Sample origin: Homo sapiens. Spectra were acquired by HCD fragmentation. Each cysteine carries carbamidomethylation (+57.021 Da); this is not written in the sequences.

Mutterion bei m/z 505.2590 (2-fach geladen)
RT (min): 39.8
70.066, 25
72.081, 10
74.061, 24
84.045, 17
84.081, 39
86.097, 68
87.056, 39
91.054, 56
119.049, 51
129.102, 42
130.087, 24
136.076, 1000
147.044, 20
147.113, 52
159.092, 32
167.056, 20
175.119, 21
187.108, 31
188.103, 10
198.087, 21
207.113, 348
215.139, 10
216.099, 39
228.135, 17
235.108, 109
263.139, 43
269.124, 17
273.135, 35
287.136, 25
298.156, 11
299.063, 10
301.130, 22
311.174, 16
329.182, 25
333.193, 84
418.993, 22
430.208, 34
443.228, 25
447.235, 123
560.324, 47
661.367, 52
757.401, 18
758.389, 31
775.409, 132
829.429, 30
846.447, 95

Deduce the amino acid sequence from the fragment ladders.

Precursor record: m/z 505.2590 | charge 2+ | neutral mass 1008.503 Da.

In the y series, reading runs from the C-terminus and begins at water plus a proton (19.018):
y1 147.113: +128.095 = K
y2 333.193: +186.080 = W
y3 447.235: +114.042 = N
y4 560.324: +113.089 = L/I
y5 661.367: +101.043 = T
y6 775.409: +114.042 = N
y7 846.447: +71.038 = A
MH+ - last y ion: 163.06 = Y

It matches YANTINWK, which is 1008.503 Da by calculation. The ladders do not distinguish L from I.

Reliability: 99%
Ions assigned: 147.113 (y1), 333.193 (y2), 447.235 (y3), 560.324 (y4), 661.367 (y5), 775.409 (y6), 846.447 (y7), 235.108 (b2), 129.102 (y1-H2O), 130.087 (y1-NH3), 430.208 (y3-NH3), 757.401 (y6-H2O), 758.389 (y6-NH3), 829.429 (y7-NH3), 207.113 (a2), 188.103 (int NT-CO), 198.087 (int NT-H2O), 215.139 (int TI), 216.099 (int NT), 228.135 (int IN), 269.124 (int ANT-H2O), 273.135 (int NW-CO), 287.136 (int ANT), 301.130 (int NW), 329.182 (int NTI), 443.228 (int NTIN), 74.061 (immonium T), 84.081 (immonium K-NH3), 86.097 (immonium L/I), 87.056 (immonium N), 136.076 (immonium Y), 159.092 (immonium W)